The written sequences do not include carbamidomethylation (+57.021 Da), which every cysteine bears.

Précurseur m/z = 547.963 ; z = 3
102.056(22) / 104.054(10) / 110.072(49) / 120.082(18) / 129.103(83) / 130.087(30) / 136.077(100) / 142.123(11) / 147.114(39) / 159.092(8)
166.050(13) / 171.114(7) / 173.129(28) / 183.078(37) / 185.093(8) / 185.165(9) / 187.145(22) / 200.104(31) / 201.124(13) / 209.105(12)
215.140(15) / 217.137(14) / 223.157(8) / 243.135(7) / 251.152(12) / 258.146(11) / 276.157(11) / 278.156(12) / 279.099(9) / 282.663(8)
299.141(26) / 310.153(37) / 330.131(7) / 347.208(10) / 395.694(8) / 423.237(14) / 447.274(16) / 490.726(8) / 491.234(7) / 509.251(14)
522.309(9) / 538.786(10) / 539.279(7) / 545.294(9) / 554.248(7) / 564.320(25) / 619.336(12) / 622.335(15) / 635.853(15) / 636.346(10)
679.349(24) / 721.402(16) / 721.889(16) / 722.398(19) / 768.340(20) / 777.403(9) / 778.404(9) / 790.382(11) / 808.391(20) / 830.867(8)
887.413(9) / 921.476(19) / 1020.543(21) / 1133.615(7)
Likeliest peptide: AQTAHIVLEDGTKMK
Assignment confidence: firm
Molecular formula: C70H120N20O23S; Calculated mass: 1640.8556 Da; Protein match: Carbamoyl-phosphate synthase [ammonia], mitochondrial (CPS1, P31327); Protein positions: 43-57; Organism: Homo sapiens; Neutral mass: 1640.867 Da; Stretches of unproven order: A1-Q2, T3-A4, G11-K13
Ions assigned: imm(E) at 102.06; imm(M) at 104.05; imm(H) at 110.07; y1-H2O at 129.10; y1-NH3 at 130.09; y1 at 147.11; b2-NH3 at 183.08; b2 at 200.10; y2 at 278.16; y5(2+) at 282.66; internal-TAH at 310.15; y7-H2O(2+) at 395.69; internal-TAHI at 423.24; b5-H2O at 491.23; b5 at 509.25; y5 at 564.32; b6 at 622.34; y11(2+) at 635.85; y6 at 679.35; b7 at 721.40; y13(2+) at 721.89; y14-NH3(2+) at 777.40; y7-H2O at 790.38; y7 at 808.39; y8 at 921.48; y9 at 1020.54

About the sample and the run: The sample under study is from Homo sapiens. Conditions of this sample: method: Q Exactive, LC-MS/MS. enzyme=trypsin. The peptide ions were fragmented by HCD.